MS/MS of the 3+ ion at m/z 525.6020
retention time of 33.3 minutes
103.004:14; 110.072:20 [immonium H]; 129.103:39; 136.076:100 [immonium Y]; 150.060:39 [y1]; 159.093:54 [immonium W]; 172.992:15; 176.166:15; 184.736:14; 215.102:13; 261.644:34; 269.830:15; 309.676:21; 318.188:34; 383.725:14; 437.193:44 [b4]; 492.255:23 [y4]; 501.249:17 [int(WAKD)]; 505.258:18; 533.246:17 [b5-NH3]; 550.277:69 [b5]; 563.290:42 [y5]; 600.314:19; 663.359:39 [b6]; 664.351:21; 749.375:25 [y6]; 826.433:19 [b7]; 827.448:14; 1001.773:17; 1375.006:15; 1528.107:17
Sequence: ANHNLLYWAKDVM, 99%
Calculated mass: 1573.7711 Da
Precursor error: +8.3 ppm
Bond coverage: 7 of 12
Precursor neutral mass: 1573.784 Da
Order not fixed by the main ion series: A1-N4, K10-V12

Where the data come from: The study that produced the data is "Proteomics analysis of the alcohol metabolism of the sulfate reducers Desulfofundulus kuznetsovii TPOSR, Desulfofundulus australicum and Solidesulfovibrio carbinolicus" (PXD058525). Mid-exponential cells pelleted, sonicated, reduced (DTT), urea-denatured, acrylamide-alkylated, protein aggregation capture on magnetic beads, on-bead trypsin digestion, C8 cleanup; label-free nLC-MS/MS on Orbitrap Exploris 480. Conditions of this sample: material: cells; genotype: wild type; treatment: electron donor: ethanol; dose: 20 mM; medium: sulfate basal medium with cobalt and vitamin B12; time: mid-exponential phase. Proteins were cut into peptides with trypsin. MS instrument: Orbitrap Exploris 480 | fragmentation: HCD.